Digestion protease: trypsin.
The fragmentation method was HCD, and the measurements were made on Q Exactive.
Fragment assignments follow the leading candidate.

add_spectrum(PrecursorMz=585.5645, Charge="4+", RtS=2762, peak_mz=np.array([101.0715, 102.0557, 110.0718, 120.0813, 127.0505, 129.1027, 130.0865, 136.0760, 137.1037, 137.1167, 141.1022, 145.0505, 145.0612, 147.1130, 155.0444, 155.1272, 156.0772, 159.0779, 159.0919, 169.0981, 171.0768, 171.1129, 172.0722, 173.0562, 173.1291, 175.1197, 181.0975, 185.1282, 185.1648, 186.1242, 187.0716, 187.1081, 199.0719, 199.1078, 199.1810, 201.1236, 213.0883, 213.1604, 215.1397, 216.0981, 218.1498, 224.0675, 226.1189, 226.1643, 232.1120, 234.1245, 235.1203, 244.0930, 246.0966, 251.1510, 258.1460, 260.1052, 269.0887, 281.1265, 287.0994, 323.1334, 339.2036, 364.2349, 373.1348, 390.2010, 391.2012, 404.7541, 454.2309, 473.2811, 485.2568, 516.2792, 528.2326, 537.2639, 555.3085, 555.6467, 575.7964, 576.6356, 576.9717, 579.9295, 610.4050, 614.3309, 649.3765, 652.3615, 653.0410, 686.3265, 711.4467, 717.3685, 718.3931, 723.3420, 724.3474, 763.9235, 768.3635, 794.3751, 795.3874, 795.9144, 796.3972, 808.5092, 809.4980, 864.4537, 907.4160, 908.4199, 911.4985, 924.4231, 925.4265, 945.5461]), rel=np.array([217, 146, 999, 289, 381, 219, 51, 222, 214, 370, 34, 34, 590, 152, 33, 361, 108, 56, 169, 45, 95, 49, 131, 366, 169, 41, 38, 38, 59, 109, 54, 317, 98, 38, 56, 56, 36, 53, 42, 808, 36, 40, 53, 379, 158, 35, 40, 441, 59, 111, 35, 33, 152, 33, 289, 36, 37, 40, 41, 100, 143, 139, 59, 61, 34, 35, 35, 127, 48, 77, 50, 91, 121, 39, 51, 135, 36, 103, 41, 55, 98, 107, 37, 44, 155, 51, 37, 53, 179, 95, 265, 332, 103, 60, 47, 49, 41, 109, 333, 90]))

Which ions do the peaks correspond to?
* 155.1272 = y1 +K(+8.01)
* 226.1643 = y2 +A
* 610.4050 = y6
* 711.4467 = y7 +T
* 808.5092 = y8 +P
* 404.7541 = y8 2+
* 945.5461 = y9 +H
* 473.2811 = y9 2+
* 795.9144 = y14 2+
* 864.4537 = y15 2+ +H
* 576.6356 = y15 3+
* 614.3309 = y16 3+ +L
* 173.0562 = b2 +DG
* 287.0994 = b3 +N
* 137.1167 = y1-H2O
* 649.3765 = y12-NH3 2+
* 763.9235 = y14-CH4SO 2+
* 155.0444 = b2-H2O
* 269.0887 = b3-H2O
* 145.0612 = a2
* 364.2349 = int(LLH)
* 101.0715 = imm(Q)
* 102.0557 = imm(E)
* 110.0718 = imm(H)
* 576.9717 = y15 3+ M+1

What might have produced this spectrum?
{"DGNVLLHEM(+15.99)QIQHPTASLIAK(+8.01)": "99%"}

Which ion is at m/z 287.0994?
The peak at m/z 287.0994 is b3: the first 3 residues (DGN), charge 1+.